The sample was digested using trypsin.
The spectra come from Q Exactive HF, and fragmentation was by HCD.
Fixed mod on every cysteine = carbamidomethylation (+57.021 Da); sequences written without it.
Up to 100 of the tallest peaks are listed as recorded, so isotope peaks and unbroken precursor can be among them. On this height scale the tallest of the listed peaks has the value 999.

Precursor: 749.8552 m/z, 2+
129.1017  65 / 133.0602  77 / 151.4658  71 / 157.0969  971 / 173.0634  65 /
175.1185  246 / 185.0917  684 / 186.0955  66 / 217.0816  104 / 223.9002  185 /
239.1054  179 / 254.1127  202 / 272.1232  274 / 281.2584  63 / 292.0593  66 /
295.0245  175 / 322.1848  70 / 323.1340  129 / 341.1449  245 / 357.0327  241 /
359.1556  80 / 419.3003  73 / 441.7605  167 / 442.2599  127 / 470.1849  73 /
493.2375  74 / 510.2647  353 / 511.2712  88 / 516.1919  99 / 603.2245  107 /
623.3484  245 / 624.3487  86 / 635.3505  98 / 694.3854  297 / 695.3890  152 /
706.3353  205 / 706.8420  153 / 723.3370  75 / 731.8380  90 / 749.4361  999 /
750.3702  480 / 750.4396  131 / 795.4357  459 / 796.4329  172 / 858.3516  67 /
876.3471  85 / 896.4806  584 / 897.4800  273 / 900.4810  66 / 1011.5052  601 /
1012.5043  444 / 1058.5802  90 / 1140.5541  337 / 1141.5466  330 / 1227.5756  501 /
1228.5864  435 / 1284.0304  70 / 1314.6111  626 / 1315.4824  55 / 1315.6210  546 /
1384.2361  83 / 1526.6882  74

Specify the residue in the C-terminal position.
It is arginine (R).

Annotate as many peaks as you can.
[(157.0969, "a2"), (185.0917, "b2"), (1314.6111, "y12"), (1011.5052, "y9"), (896.4806, "y8"), (1315.6210, "y12 M+1"), (1227.5756, "y11"), (795.4357, "y7"), (1012.5043, "y9 M+1"), (1228.5864, "y11 M+1"), (510.2647, "y4"), (1140.5541, "y10"), (694.3854, "y6"), (272.1232, "b3"), (897.4800, "y8 M+1"), (175.1185, "y1"), (341.1449, "b4-18"), (623.3484, "y5"), (706.3353, "y13^2"), (254.1127, "b3-18"), (796.4329, "y7 M+1"), (706.8420, "y13^2 M+1"), (695.3890, "y6 M+1"), (603.2245, "b6"), (217.0816, "SE internal"), (516.1919, "PSSED internal"), (511.2712, "y4 M+1"), (624.3487, "y5 M+1"), (876.3471, "b9"), (359.1556, "b4"), (493.2375, "y4-17"), (470.1849, "b5-18"), (322.1848, "y2"), (858.3516, "b9-18"), (186.0955, "b2 M+1")]

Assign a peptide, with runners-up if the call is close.
#1 SPSSEDTTALSTFR [99%]